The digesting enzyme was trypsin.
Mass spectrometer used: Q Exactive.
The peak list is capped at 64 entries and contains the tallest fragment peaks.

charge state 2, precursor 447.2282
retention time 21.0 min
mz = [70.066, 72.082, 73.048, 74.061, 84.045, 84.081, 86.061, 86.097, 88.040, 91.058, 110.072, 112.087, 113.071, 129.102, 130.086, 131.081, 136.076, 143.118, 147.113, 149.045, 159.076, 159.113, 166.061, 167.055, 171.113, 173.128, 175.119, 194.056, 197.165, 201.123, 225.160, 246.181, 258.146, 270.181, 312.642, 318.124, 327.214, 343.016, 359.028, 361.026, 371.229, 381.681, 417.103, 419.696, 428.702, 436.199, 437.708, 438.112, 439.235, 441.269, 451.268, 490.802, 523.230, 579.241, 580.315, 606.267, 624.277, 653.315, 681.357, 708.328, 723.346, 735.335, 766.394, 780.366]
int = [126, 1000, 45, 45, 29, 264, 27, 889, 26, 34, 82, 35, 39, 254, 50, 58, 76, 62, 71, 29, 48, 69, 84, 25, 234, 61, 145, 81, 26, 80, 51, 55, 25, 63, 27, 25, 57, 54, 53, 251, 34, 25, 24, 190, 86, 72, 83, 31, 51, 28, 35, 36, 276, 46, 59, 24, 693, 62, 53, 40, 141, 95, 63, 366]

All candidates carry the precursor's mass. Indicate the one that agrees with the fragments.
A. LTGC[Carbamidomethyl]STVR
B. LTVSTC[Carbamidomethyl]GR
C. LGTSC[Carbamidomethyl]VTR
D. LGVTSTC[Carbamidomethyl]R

Choose D, LGVTSTC[Carbamidomethyl]R. Matches among the b and y ions: 2 for A, 2 for B, 4 for C and 10 for D.

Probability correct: 99%
Assignments: [(72.082, "Imm-V"), (74.061, "Imm-T"), (86.097, "Imm-L/I"), (112.087, "Imm-R-NH3"), (143.118, "a2+"), (171.113, "b2+"), (173.128, "int(VT-CO)"), (175.119, "y1+"), (201.123, "int(VT)"), (258.146, "int(GVT)"), (270.181, "b3+"), (312.642, "y5++"), (318.124, "y2-NH3+"), (371.229, "b4+"), (381.681, "y7-H2O++"), (436.199, "y3+"), (523.230, "y4+"), (606.267, "y5-H2O+"), (624.277, "y5+"), (723.346, "y6+"), (780.366, "y7+")]